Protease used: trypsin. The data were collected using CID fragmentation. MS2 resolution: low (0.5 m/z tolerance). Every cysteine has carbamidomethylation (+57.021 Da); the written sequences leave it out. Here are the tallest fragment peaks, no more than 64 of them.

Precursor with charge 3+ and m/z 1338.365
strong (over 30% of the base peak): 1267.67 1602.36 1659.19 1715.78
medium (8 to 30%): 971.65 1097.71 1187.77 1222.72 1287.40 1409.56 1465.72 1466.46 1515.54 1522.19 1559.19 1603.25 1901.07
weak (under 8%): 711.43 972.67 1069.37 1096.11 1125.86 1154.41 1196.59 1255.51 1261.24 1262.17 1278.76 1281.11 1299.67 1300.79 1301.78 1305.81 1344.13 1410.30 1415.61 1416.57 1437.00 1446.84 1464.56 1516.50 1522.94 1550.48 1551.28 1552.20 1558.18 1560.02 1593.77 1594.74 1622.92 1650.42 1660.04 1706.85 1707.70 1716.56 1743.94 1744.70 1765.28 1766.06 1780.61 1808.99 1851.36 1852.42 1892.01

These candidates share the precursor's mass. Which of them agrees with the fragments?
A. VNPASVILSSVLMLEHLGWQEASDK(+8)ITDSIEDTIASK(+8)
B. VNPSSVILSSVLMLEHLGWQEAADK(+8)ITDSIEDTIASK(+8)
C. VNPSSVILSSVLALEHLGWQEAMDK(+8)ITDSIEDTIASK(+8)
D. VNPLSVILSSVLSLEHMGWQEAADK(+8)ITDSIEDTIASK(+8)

Final answer: B, VNPSSVILSSVLMLEHLGWQEAADK(+8)ITDSIEDTIASK(+8). b and y ion matches: 11 for A, 28 for B, 20 for C and 16 for D.

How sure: very high, 99%
Ions assigned: 971.65 y9; 972.67 y9 M+1; 1069.37 y19 2+; 1097.71 y20 2+; 1154.41 y21 2+; 1187.77 y11; 1222.72 y22 2+ or b23-H2O 2+; 1267.67 y35 3+; 1287.40 y23 2+ or b36 3+; 1300.79 y12; 1301.78 y12 M+1; 1409.56 y25 2+; 1437.00 y13; 1464.56 b27 2+; 1465.72 y26 2+; 1515.54 y27 2+; 1522.19 b28 2+; 1559.19 y28 2+; 1602.36 y29 2+; 1622.92 y15; 1659.19 y30 2+; 1715.78 y31 2+; 1743.94 b32 2+; 1765.28 y32 2+; 1851.36 b34 2+